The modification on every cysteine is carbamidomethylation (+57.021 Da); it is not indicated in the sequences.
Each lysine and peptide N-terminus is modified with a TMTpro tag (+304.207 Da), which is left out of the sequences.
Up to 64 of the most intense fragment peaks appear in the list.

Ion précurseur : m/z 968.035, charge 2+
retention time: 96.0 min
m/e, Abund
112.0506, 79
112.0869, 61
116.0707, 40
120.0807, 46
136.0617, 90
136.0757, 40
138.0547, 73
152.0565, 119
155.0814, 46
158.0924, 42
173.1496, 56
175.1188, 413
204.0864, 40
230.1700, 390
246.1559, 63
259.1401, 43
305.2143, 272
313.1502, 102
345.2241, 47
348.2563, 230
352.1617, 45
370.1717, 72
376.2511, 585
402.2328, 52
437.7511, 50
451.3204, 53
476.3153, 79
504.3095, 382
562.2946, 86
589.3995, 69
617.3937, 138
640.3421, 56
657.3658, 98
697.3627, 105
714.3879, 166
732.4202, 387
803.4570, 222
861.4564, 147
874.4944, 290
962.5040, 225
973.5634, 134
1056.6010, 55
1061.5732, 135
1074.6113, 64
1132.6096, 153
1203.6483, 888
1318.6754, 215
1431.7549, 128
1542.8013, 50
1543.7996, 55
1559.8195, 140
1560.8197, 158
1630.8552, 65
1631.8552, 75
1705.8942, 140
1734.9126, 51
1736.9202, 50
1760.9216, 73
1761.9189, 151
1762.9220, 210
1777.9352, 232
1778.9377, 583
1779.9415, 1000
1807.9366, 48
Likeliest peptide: AQLDAAVTFGPSQVAR
Certainty: 0.99
PTMs: only the fixed ones
Chemical formula: C79[13C]7H140N22[15N]2O26
Calculated monoisotopic mass: 1934.0546 Da
Matched intensity: 62%
Bonds covered: 13 of 15
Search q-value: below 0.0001
Source protein: Arylsulfatase A (ARSA, P15289)
Observed mass: 1934.055 Da
Assigned peaks:
112.09 immonium R-NH3
120.08 immonium F
155.08 internal GP
158.09 y(1)-NH3
175.12 y(1)
246.16 y(2)
305.21 intact tag
313.15 internal PSQ
345.22 y(3)
348.26 a(1)
370.17 internal GPSQ
376.25 b(1)
476.32 a(2)
504.31 b(2)
589.40 a(3)
617.39 b(3)
640.34 y(6)-NH3
657.37 y(6)
697.36 y(7)-NH3
714.39 y(7)
732.42 b(4)
803.46 b(5)
861.46 y(8)
874.49 b(6)
962.50 y(9)
973.56 b(7)
1056.60 b(8)-H2O
1061.57 y(10)
1074.61 b(8)
1132.61 y(11)
1203.65 y(12)
1318.68 y(13)
1431.75 y(14)
1542.80 y(15)-NH3
1543.80 y(15)-NH3 13C
1559.82 y(15)
1560.82 y(15) 13C

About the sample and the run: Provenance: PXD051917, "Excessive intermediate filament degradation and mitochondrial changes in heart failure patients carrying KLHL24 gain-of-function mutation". Organism of origin: Homo sapiens. Peptides were generated by digestion with trypsin. The instrument was Orbitrap Exploris 480, and the fragmentation method was HCD.